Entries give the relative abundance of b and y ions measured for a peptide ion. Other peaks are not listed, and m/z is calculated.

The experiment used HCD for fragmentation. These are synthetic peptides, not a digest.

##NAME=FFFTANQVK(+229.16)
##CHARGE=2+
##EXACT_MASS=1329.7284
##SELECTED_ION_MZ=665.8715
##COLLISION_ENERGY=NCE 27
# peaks
m/z:295.1441 | int:72 | id:b2
m/z:376.2757 | int:100 | id:y1
m/z:442.2125 | int:23 | id:b3
m/z:475.3441 | int:84 | id:y2
m/z:518.8030 | int:35 | id:y7(2+)
m/z:543.2602 | int:10 | id:b4
m/z:603.4027 | int:44 | id:y3
m/z:717.4457 | int:100 | id:y4
m/z:788.4828 | int:46 | id:y5
m/z:889.5305 | int:48 | id:y6
m/z:1036.5989 | int:23 | id:y7

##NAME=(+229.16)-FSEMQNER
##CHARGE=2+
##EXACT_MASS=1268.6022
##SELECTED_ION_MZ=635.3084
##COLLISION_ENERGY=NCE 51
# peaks
m/z:175.1190 | int:94 | id:y1
m/z:304.1616 | int:12 | id:y2
m/z:377.2386 | int:46 | id:b1
m/z:418.2045 | int:6 | id:y3
m/z:464.2707 | int:55 | id:b2
m/z:546.2631 | int:4 | id:y4
m/z:593.3132 | int:100 | id:b3
m/z:677.3035 | int:10 | id:y5
m/z:724.3537 | int:14 | id:b4
m/z:806.3461 | int:2 | id:y6
m/z:852.4123 | int:3 | id:b5
m/z:893.3782 | int:2 | id:y7

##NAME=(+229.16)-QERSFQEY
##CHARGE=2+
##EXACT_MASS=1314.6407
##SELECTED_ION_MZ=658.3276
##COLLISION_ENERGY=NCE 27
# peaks
m/z:182.0812 | int:15 | id:y1
m/z:311.1237 | int:3 | id:y2
m/z:358.2288 | int:10 | id:b1
m/z:365.7059 | int:7 | id:b4(2+)
m/z:439.2401 | int:7 | id:b5(2+)
m/z:487.2714 | int:14 | id:b2
m/z:503.2694 | int:29 | id:b6(2+)
m/z:567.7907 | int:100 | id:b7(2+)
m/z:730.4045 | int:3 | id:b4
m/z:829.3839 | int:13 | id:y6
m/z:877.4730 | int:4 | id:b5
m/z:958.4265 | int:8 | id:y7
m/z:1005.5315 | int:9 | id:b6
m/z:1134.5741 | int:3 | id:b7

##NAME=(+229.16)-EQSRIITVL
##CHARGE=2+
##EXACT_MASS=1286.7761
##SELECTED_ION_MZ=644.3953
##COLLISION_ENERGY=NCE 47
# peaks
m/z:132.1019 | int:8 | id:y1
m/z:231.1703 | int:14 | id:y2
m/z:332.2180 | int:3 | id:y3
m/z:359.2128 | int:56 | id:b1
m/z:365.7059 | int:100 | id:b4(2+)
m/z:422.2479 | int:15 | id:b5(2+)
m/z:465.2926 | int:8 | id:y8(2+)
m/z:478.7899 | int:12 | id:b6(2+)
m/z:487.2714 | int:63 | id:b2
m/z:529.3138 | int:10 | id:b7(2+)
m/z:574.3034 | int:33 | id:b3
m/z:578.8480 | int:4 | id:b8(2+)
m/z:730.4045 | int:5 | id:b4
m/z:801.5193 | int:4 | id:y7
m/z:843.4886 | int:1 | id:b5
m/z:929.5778 | int:11 | id:y8
m/z:956.5726 | int:1 | id:b6

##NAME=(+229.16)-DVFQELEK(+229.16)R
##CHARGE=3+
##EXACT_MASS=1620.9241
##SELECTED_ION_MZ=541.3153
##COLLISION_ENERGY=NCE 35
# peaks
m/z:175.1190 | int:41 | id:y1
m/z:266.6920 | int:100 | id:y2(2+)
m/z:331.2133 | int:4 | id:y3(2+)
m/z:345.1971 | int:32 | id:b1
m/z:387.7554 | int:69 | id:y4(2+)
m/z:444.2656 | int:39 | id:b2
m/z:452.2767 | int:3 | id:y5(2+)
m/z:516.3060 | int:3 | id:y6(2+)
m/z:532.3768 | int:6 | id:y2
m/z:589.8402 | int:10 | id:y7(2+)
m/z:591.3340 | int:34 | id:b3
m/z:639.3744 | int:26 | id:y8(2+)
m/z:661.4194 | int:2 | id:y3
m/z:719.3926 | int:16 | id:b4
m/z:724.4135 | int:20 | id:b8(2+)
m/z:774.5035 | int:2 | id:y4
m/z:848.4351 | int:25 | id:b5
m/z:903.5461 | int:2 | id:y5
m/z:961.5192 | int:4 | id:b6
m/z:1031.6046 | int:1 | id:y6
m/z:1090.5618 | int:7 | id:b7

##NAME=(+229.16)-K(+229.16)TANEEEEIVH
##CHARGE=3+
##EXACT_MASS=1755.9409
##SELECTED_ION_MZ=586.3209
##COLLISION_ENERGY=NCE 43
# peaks
m/z:156.0768 | int:100 | id:y1
m/z:255.1452 | int:10 | id:y2
m/z:294.2177 | int:2 | id:b1(2+)
m/z:344.7415 | int:3 | id:b2(2+)
m/z:380.2601 | int:3 | id:b3(2+)
m/z:437.2816 | int:6 | id:b4(2+)
m/z:501.8029 | int:15 | id:b5(2+)
m/z:566.3242 | int:24 | id:b6(2+)
m/z:587.4281 | int:2 | id:b1
m/z:630.8455 | int:28 | id:b7(2+)
m/z:695.3668 | int:17 | id:b8(2+)
m/z:1260.6836 | int:1 | id:b7